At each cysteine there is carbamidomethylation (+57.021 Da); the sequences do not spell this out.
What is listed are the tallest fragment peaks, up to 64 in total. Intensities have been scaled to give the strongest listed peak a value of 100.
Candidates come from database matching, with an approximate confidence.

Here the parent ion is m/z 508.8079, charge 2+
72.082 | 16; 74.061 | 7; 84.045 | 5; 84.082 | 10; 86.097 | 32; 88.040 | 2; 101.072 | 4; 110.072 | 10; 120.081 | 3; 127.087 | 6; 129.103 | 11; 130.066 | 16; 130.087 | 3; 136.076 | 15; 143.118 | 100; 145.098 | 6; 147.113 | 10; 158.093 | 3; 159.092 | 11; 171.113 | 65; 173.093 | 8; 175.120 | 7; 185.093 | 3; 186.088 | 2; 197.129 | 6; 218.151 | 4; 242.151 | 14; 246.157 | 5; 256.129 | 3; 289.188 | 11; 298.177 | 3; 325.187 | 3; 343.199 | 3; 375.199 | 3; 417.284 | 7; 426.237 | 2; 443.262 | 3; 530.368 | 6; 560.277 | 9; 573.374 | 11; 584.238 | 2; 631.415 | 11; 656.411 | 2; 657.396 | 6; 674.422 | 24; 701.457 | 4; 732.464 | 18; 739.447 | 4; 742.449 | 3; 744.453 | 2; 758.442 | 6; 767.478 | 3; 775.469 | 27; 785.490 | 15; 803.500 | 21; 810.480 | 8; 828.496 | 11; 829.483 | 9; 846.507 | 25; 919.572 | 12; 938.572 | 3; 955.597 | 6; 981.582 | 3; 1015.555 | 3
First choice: GLATTIK(carb)AAK (strong)
Modified residues: carbamylation on K7
Theoretical neutral mass: 1015.6026 Da
Precursor mass error: -1.3 ppm
Protein's organism: Enterobacter cloacae
Fragment assignments: 143.118: a2; 171.113: b2; 86.097: immonium L/I; 775.469: y7; 846.507: y8; 674.422: y6; 242.151: b3; 289.188: y3; 129.103: y1-H2O; 828.496: y8-H2O; 573.374: y5; 147.113: y1; 84.082: immonium K-NH3; 829.483: y8-NH3; 173.093: AT internal; 74.061: immonium T; 758.442: y7-NH3; 145.098: AT-CO internal; 657.396: y6-NH3; 218.151: y2; 343.199: b4; 130.087: y1-NH3; 443.262: y4-NH3; 325.187: b4-H2O; 656.411: y6-H2O; 426.237: b5-H2O

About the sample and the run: In terms of species, the sample is from Enterobacter cloacae. Sample details: strain: ATCC 23355; material: cell lysate; extract: streptavidin enrichment of click-labelled proteins. Digestion of the proteins employed trypsin. Instrument used: Q Exactive Plus. The peak lists were processed by MaxQuant, which moves fragments of known charge to their 1+ m/z.